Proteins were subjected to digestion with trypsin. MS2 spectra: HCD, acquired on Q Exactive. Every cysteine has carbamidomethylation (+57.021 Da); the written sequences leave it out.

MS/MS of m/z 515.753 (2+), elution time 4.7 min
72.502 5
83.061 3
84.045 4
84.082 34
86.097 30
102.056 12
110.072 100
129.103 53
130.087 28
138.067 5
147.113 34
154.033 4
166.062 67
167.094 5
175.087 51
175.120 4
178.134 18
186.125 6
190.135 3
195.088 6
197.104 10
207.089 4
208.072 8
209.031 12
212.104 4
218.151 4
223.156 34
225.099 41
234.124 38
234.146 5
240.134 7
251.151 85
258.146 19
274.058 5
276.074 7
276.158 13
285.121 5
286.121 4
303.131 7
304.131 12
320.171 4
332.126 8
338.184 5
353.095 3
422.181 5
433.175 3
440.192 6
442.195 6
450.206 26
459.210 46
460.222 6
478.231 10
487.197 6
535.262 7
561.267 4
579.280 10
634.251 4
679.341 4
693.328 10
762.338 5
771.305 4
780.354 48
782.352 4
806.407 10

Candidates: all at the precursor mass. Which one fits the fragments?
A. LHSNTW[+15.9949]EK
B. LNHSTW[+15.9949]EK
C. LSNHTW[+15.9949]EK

(A)
b and y ions matched: 9 for A, 5 for B and 5 for C.

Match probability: 0.90
Peak labels:
84.05 imm. E-H2O
84.08 imm. K-NH3
86.10 imm. L/I
102.06 imm. E
110.07 imm. H
129.10 y1-H2O
130.09 y1-NH3
147.11 y1
197.10 internal-HS-CO
207.09 internal-HS-H2O
223.16 a2
225.10 internal-HS
251.15 b2
258.15 y2-H2O
276.16 y2
285.12 internal-SNT-H2O
286.12 internal-TW[+15.9949]-H2O
303.13 internal-SNT
304.13 internal-TW[+15.9949]
320.17 b3-H2O
332.13 internal-W[+15.9949]E
338.18 b3
433.18 internal-TW[+15.9949]E
440.19 internal-HSNT
450.21 y7-H2O²⁺
459.21 y7²⁺
460.22 y3-H2O
478.23 y3
535.26 b5-H2O
561.27 y4-H2O
579.28 y4
693.33 y5
762.34 y6-H2O
780.35 y6